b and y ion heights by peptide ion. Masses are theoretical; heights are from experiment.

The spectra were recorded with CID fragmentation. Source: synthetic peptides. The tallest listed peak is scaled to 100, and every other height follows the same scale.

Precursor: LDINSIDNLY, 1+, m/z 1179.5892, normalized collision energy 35
456.245,3.0 "b4"
524.235,3.0 "y4"
543.277,9.0 "b5"
656.361,7.0 "b6"
724.351,3.0 "y6"
771.388,9.0 "b7"
838.394,3.0 "y7"
885.431,18.0 "b8"
951.478,3.0 "y8"
998.515,100.0 "b9"

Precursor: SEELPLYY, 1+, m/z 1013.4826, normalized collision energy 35
345.145,9.0 "y2"
346.124,2.0 "b3"
459.209,3.0 "b4"
555.281,86.0 "y4"
556.261,4.0 "b5"
668.365,7.0 "y5"
669.345,16.0 "b6"
797.408,2.0 "y6"
832.409,100.0 "b7"

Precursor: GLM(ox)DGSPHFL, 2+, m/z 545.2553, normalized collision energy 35
171.113,1.0 "b2"
279.170,2.0 "y2"
318.148,10.0 "b3"
406.174,1.0 "b8^2"
416.229,4.0 "y3"
433.175,8.0 "b4"
460.203,100.0 "y8^2"
479.708,11.0 "b9^2"
490.197,8.0 "b5"
513.282,47.0 "y4"
516.745,6.0 "y9^2"
577.229,15.0 "b6"
600.314,11.0 "y5"
657.336,13.0 "y6"
772.362,41.0 "y7"
811.340,2.0 "b8"
919.398,10.0 "y8"

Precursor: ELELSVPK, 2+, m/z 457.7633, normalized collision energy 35
147.113,3.0 "y1"
215.637,6.0 "y4^2"
243.134,10.0 "b2"
244.166,100.0 "y2"
336.700,7.0 "y6^2"
343.234,74.0 "y3"
372.177,6.0 "b3"
393.242,2.0 "y7^2"
430.266,79.0 "y4"
485.261,1.0 "b4"
543.350,32.0 "y5"
572.293,3.0 "b5"
671.361,2.0 "b6"
672.393,20.0 "y6"

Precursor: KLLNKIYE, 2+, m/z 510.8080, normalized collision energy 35
148.060,5.0 "y1"
235.160,2.0 "b4^2"
242.186,11.0 "b2"
276.655,11.0 "y4^2"
299.208,2.0 "b5^2"
311.124,96.0 "y2"
333.676,2.0 "y5^2"
355.270,14.0 "b3"
390.219,1.0 "y6^2"
424.208,13.0 "y3"
437.281,100.0 "b7^2"
446.761,17.0 "y7^2"
469.313,21.0 "b4"
552.303,12.0 "y4"
597.408,21.0 "b5"
666.346,25.0 "y5"
710.492,66.0 "b6"
779.430,91.0 "y6"
873.556,27.0 "b7"
892.514,85.0 "y7"

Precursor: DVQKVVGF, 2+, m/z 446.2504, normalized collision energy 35
166.086,29.0 "y1"
215.103,40.0 "b2"
223.108,54.0 "y2"
322.176,19.0 "y3"
339.203,28.0 "y6^2"
343.161,14.0 "b3"
363.711,5.0 "b7^2"
421.245,6.0 "y4"
471.256,3.0 "b4"
549.340,27.0 "y5"
570.325,23.0 "b5"
669.393,77.0 "b6"
677.398,100.0 "y6"
726.414,17.0 "b7"

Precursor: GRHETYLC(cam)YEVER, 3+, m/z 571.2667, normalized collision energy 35
175.119,7.0 "y1"
202.119,2.0 "y3^2"
240.619,3.0 "b4^2"
291.143,6.0 "b5^2"
304.162,8.0 "y2"
348.172,7.0 "y5^2"
351.189,7.0 "b3"
372.675,20.0 "b6^2"
403.230,20.0 "y3"
428.187,34.0 "y6^2"
429.217,90.0 "b7^2"
480.231,8.0 "b4"
484.729,33.0 "y7^2"
509.232,100.0 "b8^2"
532.273,39.0 "y4"
566.261,3.0 "y8^2"
581.279,13.0 "b5"
590.764,31.0 "b9^2"
616.784,5.0 "y9^2"
655.285,35.0 "b10^2"
681.306,2.0 "y10^2"
695.336,84.0 "y5"
704.819,15.0 "b11^2"
744.342,36.0 "b6"
749.835,4.0 "y11^2"
769.341,17.0 "b12^2"
827.886,2.0 "y12^2"
855.367,74.0 "y6"
857.426,31.0 "b7"
968.451,23.0 "y7"
1017.457,6.0 "b8"
1131.514,3.0 "y8"

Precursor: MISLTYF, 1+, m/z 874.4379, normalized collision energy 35
329.150,4.1 "y2"
430.197,5.4 "y3"
445.248,4.1 "b4"
543.281,14.9 "y4"
546.296,35.1 "b5"
630.313,14.9 "y5"
709.359,100.0 "b6"
743.397,6.8 "y6"

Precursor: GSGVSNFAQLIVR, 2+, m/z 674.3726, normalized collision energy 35
274.187,37.0 "y2"
301.151,14.0 "b4"
350.229,3.0 "y6^2"
387.271,36.0 "y3"
388.183,12.0 "b5"
500.355,40.0 "y4"
502.226,6.0 "b6"
524.301,5.0 "y9^2"
573.835,3.0 "y10^2"
602.346,9.0 "y11^2"
628.414,46.0 "y5"
645.862,1.0 "y12^2"
649.294,13.0 "b7"
699.451,97.0 "y6"
720.331,5.0 "b8"
846.520,44.0 "y7"
848.390,11.0 "b9"
960.562,36.0 "y8"
961.474,33.0 "b10"
1047.595,100.0 "y9"
1074.558,19.0 "b11"
1173.626,15.0 "b12"

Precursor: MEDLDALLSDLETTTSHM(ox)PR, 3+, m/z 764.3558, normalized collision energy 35
261.090,5.0 "b2"
376.117,10.0 "b3"
419.207,1.0 "y3"
489.201,3.0 "b4"
594.788,2.0 "y10^2"
604.228,6.0 "b5"
643.298,1.0 "y5"
652.301,7.0 "y11^2"
675.265,5.0 "b6"
695.817,13.0 "y12^2"
744.346,2.0 "y6"
752.359,28.0 "y13^2"
788.349,4.0 "b7"
808.901,24.0 "y14^2"
844.420,29.0 "y15^2"
845.393,7.0 "y7"
901.933,58.0 "y16^2"
958.475,19.0 "y17^2"
988.466,1.0 "b9"
1015.989,100.0 "y18^2"
1080.510,25.0 "y19^2"

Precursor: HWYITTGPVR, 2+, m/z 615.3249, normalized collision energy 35
324.146,41.0 "b2"
371.240,2.0 "y3"
428.262,8.0 "y4"
487.209,8.0 "b3"
529.309,6.0 "y5"
546.795,3.0 "y9^2"
600.293,7.0 "b4"
630.357,20.0 "y6"
701.341,1.0 "b5"
743.441,30.0 "y7"
802.388,2.0 "b6"
859.410,2.0 "b7"
906.504,100.0 "y8"
1055.531,2.0 "b9"
1092.584,30.0 "y9"

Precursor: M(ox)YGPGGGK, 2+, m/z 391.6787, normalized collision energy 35
147.113,2.0 "y1"
204.134,3.0 "y2"
208.119,2.0 "y5^2"
261.156,6.0 "y3"
311.106,36.0 "b2"
318.177,9.0 "y4"
368.127,12.0 "b3"
415.230,44.0 "y5"
465.180,3.0 "b4"
472.251,100.0 "y6"
522.202,3.0 "b5"
579.223,2.0 "b6"
635.315,12.0 "y7"
636.245,4.0 "b7"